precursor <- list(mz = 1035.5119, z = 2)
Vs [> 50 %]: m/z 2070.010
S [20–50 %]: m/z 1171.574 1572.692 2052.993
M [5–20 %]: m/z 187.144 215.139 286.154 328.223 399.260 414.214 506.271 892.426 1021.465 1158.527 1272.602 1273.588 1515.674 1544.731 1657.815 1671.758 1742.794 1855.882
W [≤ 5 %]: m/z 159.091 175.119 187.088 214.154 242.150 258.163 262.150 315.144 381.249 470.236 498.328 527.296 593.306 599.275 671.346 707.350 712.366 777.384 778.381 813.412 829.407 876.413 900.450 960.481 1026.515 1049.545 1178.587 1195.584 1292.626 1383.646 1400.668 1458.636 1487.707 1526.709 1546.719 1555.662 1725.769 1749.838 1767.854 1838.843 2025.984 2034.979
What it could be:
- TLLAVGGWNHENANSPFSR (0.99)
Elemental formula: C91H136N28O28; Monoisotopic mass: 2069.0079 Da; Explained intensity: 65%; Bonds covered: 15 of 18; Measured neutral mass: 2069.009 Da
Matched peaks: 159.09 = W immonium; 175.12 = y1; 187.14 = a2; 215.14 = b2; 262.15 = y2; 328.22 = b3; 381.25 = b4-H2O; 399.26 = b4; 498.33 = b5; 506.27 = y4; 593.31 = y5; 707.35 = y6; 778.38 = y7; 892.43 = y8; 1021.47 = y9; 1026.52 = precursor-H2O²⁺; 1049.55 = b10; 1158.53 = y10; 1178.59 = b11; 1292.63 = b12; 1458.64 = y12; 1515.67 = y13; 1546.72 = b15-H2O; 1555.66 = y14-NH3; 1572.69 = y14; 1671.76 = y15; 1725.77 = y16-NH3; 1742.79 = y16; 1838.84 = y17-NH3; 1855.88 = y17; 2070.01 = precursor

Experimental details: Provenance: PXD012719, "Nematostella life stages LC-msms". The sample originates from Nematostella vectensis. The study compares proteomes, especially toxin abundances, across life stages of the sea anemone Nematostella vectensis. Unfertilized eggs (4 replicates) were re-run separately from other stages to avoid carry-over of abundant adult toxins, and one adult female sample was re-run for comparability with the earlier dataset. The proteins were cleaved with trypsin. The instrument in this experiment was Q Exactive. These are deconvoluted peaks, so an ion of higher charge, the precursor included, can appear at its 1+ m/z.